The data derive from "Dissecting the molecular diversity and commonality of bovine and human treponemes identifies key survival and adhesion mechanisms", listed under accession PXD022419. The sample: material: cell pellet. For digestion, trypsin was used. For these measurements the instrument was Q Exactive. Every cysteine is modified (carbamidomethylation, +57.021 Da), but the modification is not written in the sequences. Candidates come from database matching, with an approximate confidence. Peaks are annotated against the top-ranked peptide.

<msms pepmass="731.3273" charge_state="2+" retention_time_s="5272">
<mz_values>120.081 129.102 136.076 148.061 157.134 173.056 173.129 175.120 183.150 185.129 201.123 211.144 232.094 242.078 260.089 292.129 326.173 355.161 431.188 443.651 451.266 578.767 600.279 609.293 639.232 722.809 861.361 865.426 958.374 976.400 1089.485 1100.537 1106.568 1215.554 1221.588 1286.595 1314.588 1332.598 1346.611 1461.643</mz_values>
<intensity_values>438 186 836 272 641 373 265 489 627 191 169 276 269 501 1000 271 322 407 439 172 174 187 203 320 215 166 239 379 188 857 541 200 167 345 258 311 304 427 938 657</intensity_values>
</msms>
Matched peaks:
ion	m/z
y1 +E	148.061
y8	976.400
y9 +I	1089.485
y12 +GSI	1346.611
b2 +DG	173.056
b3 +S	260.089
b6 +IID(ca)	639.232
b12	1314.588
y8-H2O	958.374
b3-H2O	242.078
b4-H2O	355.161
a3	232.094
a12	1286.595
parent-NH3^2	722.809
parent	1461.643
int SI-CO	173.129
int SI	201.123
int YQ	292.129
imm(Y)	136.076
Potential peptides:
1) DGSIIDIIYQSAE with a calcium ion in place of two protons (+37.947 Da) (unlocalised)	strong, 90%
Protein match: Citrate lyase alpha chain (citF, A0AAE6IU37)
Location: 504-516
Measured neutral mass: 1460.640 Da